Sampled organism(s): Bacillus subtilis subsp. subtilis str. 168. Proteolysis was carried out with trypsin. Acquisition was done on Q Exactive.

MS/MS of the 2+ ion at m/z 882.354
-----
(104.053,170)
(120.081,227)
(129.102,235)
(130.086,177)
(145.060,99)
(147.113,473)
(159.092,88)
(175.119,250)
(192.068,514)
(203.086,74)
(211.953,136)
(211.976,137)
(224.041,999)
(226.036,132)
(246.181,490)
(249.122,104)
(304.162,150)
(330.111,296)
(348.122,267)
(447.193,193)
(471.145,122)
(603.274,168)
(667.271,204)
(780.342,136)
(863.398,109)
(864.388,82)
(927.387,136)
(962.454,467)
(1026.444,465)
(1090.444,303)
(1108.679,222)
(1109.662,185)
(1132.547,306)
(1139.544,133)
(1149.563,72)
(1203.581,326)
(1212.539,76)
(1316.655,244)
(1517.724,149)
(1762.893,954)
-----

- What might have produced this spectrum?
  SGNDNWYM[Oxidation]LSM[Oxidation]EER
Confidence: near certain
Could also be: -

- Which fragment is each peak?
  104.053	imm. M
145.060	b2
159.092	imm. W
175.119	y1
304.162	y2
471.145	b5-NH3
603.274	y5-CH4SO
667.271	y5
780.342	y6
927.387	y7
1090.444	y8

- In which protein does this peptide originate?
  Coproheme decarboxylase (chdC, P39645), residues 157 to 170.

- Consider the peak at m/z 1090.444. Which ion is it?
  m/z 1090.444 is identified as y8, representing the last 8 residues (YMLSMEER), charge 1+.